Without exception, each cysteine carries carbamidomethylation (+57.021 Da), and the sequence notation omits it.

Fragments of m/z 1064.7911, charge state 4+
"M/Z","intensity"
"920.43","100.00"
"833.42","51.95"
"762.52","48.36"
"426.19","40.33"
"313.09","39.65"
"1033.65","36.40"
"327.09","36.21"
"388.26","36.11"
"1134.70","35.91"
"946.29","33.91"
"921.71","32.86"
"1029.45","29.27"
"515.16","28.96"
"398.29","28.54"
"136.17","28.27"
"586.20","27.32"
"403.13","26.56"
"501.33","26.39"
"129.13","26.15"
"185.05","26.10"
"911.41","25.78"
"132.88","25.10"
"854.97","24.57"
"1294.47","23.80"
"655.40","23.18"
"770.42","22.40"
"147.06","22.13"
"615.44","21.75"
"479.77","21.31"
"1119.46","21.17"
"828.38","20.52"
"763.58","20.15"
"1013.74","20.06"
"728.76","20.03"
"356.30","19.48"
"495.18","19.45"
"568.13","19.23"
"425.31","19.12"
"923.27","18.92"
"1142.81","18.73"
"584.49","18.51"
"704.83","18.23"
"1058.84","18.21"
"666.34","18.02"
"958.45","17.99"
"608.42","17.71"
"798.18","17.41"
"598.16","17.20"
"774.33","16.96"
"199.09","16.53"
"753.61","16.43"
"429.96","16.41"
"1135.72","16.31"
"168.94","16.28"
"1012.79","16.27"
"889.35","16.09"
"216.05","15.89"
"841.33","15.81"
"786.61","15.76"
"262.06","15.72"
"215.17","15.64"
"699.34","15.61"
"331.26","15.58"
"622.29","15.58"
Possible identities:
1. QSNLCLEIALPTKPLNDVNDENGEIALCTLSAFNLGAIK	0.90
Chemical formula: C184H303N49O62S2
Monoisotopic mass: 4255.1505 Da
Order not shown by the fragments: Q1-S2, N3-I8, L10-L27, A37-I38
Fragment annotation: 147.06: y1, 331.26: y3, 388.26: y4, 501.33: y5, 615.44: y6, 762.52: y7, 833.42: y8, 920.43: y9, 1033.65: y10, 1134.70: y11, 1294.47: y12, 216.05: b2, 958.45: b8, 1029.45: b9, 129.13: y1-H2O, 199.09: b2-NH3, 426.19: b4-NH3, 586.20: b5-NH3, 699.34: b6-NH3, 828.38: b7-NH3, 313.09: y3-H2O or b3-NH3, 763.58: y7 M+1, 1135.72: y11 M+1

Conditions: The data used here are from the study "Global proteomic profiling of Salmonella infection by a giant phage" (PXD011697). Sample conditions: organism: Salmonella enterica serovar Typhimurium; material: cells; medium: M9CA medium with glucose. Protein cleavage by trypsin. Acquisition was done on Orbitrap Fusion Lumos. Expect fragment mass errors of up to 0.5 m/z.